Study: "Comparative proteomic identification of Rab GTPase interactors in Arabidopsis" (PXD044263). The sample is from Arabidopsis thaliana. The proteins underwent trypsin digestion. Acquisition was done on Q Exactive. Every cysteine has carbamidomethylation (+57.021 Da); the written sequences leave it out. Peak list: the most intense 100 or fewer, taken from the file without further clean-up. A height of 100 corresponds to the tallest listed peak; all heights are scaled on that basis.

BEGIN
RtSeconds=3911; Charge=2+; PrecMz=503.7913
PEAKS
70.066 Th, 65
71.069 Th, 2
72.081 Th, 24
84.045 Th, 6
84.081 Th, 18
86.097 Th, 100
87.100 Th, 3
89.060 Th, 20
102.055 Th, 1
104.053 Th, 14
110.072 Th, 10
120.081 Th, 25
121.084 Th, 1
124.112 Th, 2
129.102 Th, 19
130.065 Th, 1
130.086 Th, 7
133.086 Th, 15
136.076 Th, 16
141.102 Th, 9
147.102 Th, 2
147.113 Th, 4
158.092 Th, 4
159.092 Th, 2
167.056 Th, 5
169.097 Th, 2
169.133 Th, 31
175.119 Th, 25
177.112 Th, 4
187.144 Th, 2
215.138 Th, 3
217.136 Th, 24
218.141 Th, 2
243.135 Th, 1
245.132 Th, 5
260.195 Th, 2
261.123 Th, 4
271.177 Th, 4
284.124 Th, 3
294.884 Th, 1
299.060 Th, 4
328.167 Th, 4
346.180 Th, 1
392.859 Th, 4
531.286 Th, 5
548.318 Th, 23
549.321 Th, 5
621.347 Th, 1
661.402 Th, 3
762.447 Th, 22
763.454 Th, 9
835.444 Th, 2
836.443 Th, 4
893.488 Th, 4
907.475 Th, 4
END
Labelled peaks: 175.119 y1 +R, 548.318 y4 +PYL, 661.402 y5 +L, 762.447 y6 +T, 893.488 y7 +M, 245.132 b2 +IM, 346.180 b3 +T, 158.092 y1-NH3, 271.177 y2-NH3, 531.286 y4-NH3, 328.167 b3-H2O, 217.136 a2, 187.144 int. TL-CO, 215.138 int. TL, 261.123 int. PY, 70.066 imm(P), 86.097 imm(L/I), 104.053 imm(M), 136.076 imm(Y), 71.069 imm(P) M+1, 87.100 imm(L/I) M+1, 218.141 a2 M+1, 549.321 y4 M+1, 763.454 y6 M+1
Top candidate: IMTLPYLR
Reliability: secure
Next best: none
PTMs: none
Chemical formula: C47H79N11O11S
Backbone bonds with an ion: 5 of 7
Residues the ladder does not order: P5-L7